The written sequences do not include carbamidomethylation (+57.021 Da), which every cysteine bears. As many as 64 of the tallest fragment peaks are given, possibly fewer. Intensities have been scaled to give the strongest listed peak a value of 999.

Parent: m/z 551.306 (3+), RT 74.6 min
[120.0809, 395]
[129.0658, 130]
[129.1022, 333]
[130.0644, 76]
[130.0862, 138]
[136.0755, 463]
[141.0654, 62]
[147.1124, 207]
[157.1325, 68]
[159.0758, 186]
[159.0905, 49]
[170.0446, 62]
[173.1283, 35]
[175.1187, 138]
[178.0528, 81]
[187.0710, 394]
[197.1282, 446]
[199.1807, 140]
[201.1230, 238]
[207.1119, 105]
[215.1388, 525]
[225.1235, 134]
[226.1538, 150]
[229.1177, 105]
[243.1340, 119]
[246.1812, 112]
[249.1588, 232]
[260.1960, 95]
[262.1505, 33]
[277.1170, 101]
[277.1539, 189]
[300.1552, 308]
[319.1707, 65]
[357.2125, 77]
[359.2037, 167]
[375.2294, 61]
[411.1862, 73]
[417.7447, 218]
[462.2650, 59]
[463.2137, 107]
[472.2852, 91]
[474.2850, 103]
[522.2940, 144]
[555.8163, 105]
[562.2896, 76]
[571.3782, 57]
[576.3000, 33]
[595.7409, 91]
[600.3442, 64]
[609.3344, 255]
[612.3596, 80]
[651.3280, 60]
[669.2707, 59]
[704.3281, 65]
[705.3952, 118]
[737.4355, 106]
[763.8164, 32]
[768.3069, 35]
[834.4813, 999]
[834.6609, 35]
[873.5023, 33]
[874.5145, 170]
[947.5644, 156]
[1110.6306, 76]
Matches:
1. EIGELYLPKFSISR (prob. 0.99)
Modified residues: none
Share of listed intensity explained: 63%
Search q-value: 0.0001
Observed mass: 1650.896 Da
Order taken from the database: E1-I2
Identified fragments:
- imm(F), 120.0809
- imm(Y), 136.0755
- internal GE-CO, 159.0758
- internal SI-CO, 173.1283
- y1, 175.1187
- internal GE, 187.0710
- internal SI, 201.1230
- a2, 215.1388
- b2-H2O, 225.1235
- internal PK, 226.1538
- b2, 243.1340
- internal LY-CO, 249.1588
- y2, 262.1505
- internal LY, 277.1539
- b3, 300.1552
- y3, 375.2294
- b4-H2O, 411.1862
- y7(2+), 417.7447
- y4, 462.2650
- y8(2+), 474.2850
- b9(2+), 522.2940
- y9(2+), 555.8163
- y5, 609.3344
- y10(2+), 612.3596
- y12(2+), 705.3952
- y6, 737.4355
- y7, 834.4813
- y8, 947.5644
- y9, 1110.6306

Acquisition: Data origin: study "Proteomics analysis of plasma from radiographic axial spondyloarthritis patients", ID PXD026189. Biological source: Homo sapiens. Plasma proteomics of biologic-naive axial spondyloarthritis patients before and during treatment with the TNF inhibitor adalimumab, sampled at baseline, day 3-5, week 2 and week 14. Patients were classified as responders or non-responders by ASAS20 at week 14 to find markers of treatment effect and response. Plasma depleted of six abundant proteins (Hu6 affinity cartridge), short SDS-PAGE migration, single band excised, trypsin digestion, label-free LC-MS/MS on Q Exactive HF. Experimental condition: material: depleted plasma; treatment: adalimumab; clinical group: axial spondyloarthritis, non-responder. The sample was digested using trypsin. What were the spectra measured on? Q Exactive HF.